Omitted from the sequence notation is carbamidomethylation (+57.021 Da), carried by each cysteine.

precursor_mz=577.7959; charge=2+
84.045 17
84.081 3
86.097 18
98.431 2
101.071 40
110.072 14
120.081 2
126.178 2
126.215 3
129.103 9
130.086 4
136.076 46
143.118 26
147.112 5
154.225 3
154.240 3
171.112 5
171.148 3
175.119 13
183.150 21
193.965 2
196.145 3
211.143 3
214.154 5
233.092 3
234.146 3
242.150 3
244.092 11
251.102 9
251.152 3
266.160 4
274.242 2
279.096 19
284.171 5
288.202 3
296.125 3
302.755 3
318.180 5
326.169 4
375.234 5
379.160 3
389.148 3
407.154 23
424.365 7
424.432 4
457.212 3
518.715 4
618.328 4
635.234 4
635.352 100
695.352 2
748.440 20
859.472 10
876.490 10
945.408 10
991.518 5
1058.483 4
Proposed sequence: YDQLPYSIR (prob. 0.99)
Mods: none | Chemical formula: C53H79N13O16 | Monoisotopic mass: 1153.5768 Da | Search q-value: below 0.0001 | Measured neutral mass: 1153.577 Da | Stretches of unproven order: P5-Y6
Fragment matches: 84.045 is Imm-Q-NH3, 86.097 is Imm-L/I, 101.071 is Imm-Q, 136.076 is Imm-Y, 175.119 is y1+, 183.150 is int LP-CO, 211.143 is int LP, 214.154 is int QL-CO, 242.150 is int QL, 244.092 is int DQ, 251.102 is a2+, 279.096 is b2+, 288.202 is y2+, 318.180 is y5++, 375.234 is y3+, 379.160 is a3+, 389.148 is b3-H2O+, 407.154 is b3+, 618.328 is y5-NH3+, 635.352 is y5+, 748.440 is y6+, 859.472 is y7-NH3+, 876.490 is y7+, 991.518 is y8+

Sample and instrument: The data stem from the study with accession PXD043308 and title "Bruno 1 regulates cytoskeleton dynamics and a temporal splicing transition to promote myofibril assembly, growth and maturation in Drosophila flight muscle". The sample originates from Drosophila melanogaster. The sample: material: flight muscle. Enzyme: trypsin. Spectra were recorded on Q Exactive HF using HCD fragmentation.